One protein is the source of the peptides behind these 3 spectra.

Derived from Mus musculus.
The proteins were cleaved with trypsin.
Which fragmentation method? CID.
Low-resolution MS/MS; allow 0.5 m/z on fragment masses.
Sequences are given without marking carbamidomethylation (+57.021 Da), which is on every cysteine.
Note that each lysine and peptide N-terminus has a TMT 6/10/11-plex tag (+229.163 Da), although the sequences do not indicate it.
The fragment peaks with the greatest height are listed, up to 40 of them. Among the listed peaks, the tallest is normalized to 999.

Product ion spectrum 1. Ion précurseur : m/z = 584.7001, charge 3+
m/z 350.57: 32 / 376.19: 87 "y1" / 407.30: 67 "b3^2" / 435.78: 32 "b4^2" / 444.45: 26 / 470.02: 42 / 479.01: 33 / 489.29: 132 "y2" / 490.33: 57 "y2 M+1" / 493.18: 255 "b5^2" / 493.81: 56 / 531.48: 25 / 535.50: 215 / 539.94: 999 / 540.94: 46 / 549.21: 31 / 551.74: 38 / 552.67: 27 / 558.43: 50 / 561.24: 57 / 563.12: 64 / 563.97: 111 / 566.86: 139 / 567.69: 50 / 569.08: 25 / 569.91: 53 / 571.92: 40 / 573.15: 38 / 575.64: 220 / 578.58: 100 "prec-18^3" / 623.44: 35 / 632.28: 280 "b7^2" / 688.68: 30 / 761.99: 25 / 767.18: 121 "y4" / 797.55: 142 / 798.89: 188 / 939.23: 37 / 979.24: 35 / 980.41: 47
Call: KILGDYDIK
Confidence: firm

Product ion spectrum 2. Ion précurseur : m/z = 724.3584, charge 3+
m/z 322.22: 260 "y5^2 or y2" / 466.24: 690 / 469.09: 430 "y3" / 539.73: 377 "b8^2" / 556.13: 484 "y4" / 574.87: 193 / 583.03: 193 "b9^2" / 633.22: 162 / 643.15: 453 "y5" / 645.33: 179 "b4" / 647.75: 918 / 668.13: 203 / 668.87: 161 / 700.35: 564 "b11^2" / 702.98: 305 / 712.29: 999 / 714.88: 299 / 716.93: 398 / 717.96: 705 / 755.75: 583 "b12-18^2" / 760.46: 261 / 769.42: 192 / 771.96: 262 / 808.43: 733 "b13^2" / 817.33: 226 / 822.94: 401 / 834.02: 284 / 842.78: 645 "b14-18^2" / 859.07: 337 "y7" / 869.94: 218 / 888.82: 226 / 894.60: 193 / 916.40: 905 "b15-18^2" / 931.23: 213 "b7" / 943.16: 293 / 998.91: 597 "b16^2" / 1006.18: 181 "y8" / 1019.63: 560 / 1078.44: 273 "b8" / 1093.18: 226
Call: SQSLTNAFSFSESSFFR
Confidence: firm

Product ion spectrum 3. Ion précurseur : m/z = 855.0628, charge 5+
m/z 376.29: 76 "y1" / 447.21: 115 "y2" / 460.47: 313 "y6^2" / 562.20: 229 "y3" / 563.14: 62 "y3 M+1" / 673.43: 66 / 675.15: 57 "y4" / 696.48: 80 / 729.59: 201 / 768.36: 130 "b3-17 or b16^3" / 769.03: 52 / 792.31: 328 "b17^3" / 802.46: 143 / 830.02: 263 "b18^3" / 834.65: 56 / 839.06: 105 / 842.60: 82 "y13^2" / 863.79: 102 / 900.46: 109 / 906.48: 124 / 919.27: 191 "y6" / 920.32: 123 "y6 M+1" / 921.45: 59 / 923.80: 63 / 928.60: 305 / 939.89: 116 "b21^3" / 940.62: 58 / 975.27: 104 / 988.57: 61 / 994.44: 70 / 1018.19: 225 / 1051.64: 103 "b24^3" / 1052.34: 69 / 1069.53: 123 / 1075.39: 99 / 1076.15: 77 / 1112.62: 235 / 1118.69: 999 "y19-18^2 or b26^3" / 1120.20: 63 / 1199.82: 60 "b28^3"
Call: VKVENHYDFQDIASVVALTQTYATAEPFIDAK
Confidence: firm

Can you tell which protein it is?
Synapsin-2 (Syn2, Q64332).

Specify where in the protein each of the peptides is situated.
KILGDYDIK (135-143), VKVENHYDFQDIASVVALTQTYATAEPFIDAK (281-312), SQSLTNAFSFSESSFFR (544-560).

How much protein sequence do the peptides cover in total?
58 of its 586 residues (10%).